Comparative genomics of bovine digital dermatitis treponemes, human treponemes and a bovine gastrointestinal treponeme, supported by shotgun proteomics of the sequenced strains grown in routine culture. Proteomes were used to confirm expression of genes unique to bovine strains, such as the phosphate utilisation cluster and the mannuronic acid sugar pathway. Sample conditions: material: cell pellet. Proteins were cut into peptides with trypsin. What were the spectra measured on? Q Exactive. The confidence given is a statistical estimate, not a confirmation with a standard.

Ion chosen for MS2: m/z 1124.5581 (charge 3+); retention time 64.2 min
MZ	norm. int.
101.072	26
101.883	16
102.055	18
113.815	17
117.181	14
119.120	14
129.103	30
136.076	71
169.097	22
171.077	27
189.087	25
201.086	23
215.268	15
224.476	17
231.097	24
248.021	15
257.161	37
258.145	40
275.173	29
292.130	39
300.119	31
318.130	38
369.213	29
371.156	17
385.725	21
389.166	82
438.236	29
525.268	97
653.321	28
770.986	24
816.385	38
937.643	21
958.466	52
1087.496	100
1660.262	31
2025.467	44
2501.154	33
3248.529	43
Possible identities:
#1 STEALSPALQKEITEELTSQQEAAYQSYQK (90%)
PTMs: none
Calculated mass: 3370.6416 Da
Share of listed intensity explained: 75%
Bonds covered: 10 of 29
Order not fixed by the main ion series: S1-T2, L5-Q21, Q29-K30
Identified fragments:
Q immonium: 101.072
E immonium: 102.055
y1-H2O: 129.103
Y immonium: 136.076
internal PA: 169.097
b2-H2O: 171.077
b2: 189.087
internal EA: 201.086
internal TE: 231.097
y2-H2O: 257.161
y2-NH3: 258.145
y2: 275.173
internal YQ: 292.130
b3-H2O: 300.119
b3: 318.130
internal ALSP: 369.213
b4-H2O: 371.156
b4: 389.166
y3: 438.236
y4: 525.268
y5: 653.321
y6: 816.385
y8: 958.466
y9: 1087.496